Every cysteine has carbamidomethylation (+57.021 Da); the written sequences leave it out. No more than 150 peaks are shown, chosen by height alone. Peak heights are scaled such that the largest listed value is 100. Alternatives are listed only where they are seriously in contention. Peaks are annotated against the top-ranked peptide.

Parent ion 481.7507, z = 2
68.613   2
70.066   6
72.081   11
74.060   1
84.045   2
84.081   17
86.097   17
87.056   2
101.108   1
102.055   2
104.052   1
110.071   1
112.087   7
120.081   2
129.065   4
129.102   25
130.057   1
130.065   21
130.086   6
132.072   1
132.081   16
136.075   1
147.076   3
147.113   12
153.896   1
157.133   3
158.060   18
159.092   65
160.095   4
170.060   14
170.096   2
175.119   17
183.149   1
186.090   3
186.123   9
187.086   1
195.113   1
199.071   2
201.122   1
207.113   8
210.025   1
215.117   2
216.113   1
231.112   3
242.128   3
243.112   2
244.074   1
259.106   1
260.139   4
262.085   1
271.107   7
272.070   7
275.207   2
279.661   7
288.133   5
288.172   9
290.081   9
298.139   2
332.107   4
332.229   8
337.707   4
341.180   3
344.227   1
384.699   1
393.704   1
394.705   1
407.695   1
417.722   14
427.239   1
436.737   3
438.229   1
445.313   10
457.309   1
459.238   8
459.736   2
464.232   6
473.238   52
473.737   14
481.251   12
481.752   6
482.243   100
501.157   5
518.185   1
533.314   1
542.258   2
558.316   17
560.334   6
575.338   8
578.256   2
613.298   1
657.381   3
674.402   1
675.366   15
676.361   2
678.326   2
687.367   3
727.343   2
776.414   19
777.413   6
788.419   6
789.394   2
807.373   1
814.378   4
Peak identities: y1 147.113; y2 275.207; y3 332.229; y4 445.313; y5 560.334; y6 675.366; y7 776.414; b2 288.133; b4 518.185; y1-H2O 129.102; y1-NH3 130.086; a2 260.139; precursor-NH3^2 473.238; precursor^2 481.752; int TDD 332.107; T immonium 74.060; K-NH3 immonium 84.081; L/I immonium 86.097; K immonium 101.108; W immonium 159.092; W immonium M+1 160.095; precursor-NH3^2 M+1 473.737; y7 M+1 777.413
Putative IDs:
- WTDDLGKK - 99%
Mods: none | Molecular formula: C43H67N11O14 | Theoretical neutral mass: 961.4869 Da | Matched intensity: 40% | Cleavages seen: 7 of 7 | Order not fixed by the main ion series: none

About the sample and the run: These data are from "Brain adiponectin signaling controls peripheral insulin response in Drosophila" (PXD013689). The sample material stems from Drosophila melanogaster. Co-immunoprecipitation mass spectrometry was used to find endogenous interactors of the Drosophila adiponectin receptor (AdipoR). Myc-tagged AdipoR was pulled down with anti-Myc beads from larvae that express it ubiquitously. Wild-type larvae and larvae expressing an unrelated Myc-tagged seven-pass membrane protein (Smo-myc) served as negative controls, and co-expression with human adiponectin served as a positive control, each in triplicate. Enzyme: trypsin. The experiment used Q Exactive as its mass spectrometer.